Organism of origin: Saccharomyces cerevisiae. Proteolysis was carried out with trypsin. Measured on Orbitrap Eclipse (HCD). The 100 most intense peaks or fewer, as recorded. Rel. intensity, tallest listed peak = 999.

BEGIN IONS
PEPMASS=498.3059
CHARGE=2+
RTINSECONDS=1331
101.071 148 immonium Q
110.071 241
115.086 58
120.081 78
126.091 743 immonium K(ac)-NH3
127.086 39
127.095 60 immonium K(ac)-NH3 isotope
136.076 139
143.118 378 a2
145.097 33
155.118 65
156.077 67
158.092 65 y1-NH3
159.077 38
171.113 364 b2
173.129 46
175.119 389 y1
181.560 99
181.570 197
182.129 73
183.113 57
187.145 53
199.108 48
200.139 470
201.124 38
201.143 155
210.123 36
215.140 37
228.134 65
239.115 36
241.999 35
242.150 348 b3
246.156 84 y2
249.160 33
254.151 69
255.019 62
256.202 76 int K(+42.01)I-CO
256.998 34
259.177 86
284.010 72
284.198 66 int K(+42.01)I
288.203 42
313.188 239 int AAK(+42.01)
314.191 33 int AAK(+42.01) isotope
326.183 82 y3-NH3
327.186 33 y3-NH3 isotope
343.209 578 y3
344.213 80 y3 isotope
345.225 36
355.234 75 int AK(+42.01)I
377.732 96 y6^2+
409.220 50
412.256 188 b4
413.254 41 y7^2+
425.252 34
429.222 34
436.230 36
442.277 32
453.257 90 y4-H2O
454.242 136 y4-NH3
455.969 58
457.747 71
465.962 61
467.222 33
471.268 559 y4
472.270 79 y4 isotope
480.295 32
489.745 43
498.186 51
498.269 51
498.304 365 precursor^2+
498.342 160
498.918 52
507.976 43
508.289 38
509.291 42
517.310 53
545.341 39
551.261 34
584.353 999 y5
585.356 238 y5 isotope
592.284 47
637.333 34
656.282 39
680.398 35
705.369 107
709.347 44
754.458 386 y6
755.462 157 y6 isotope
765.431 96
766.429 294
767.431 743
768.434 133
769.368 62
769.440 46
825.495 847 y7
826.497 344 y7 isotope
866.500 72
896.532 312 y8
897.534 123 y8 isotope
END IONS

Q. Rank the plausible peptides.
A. {"VAAK(+42.01)IQPAR": 0.99}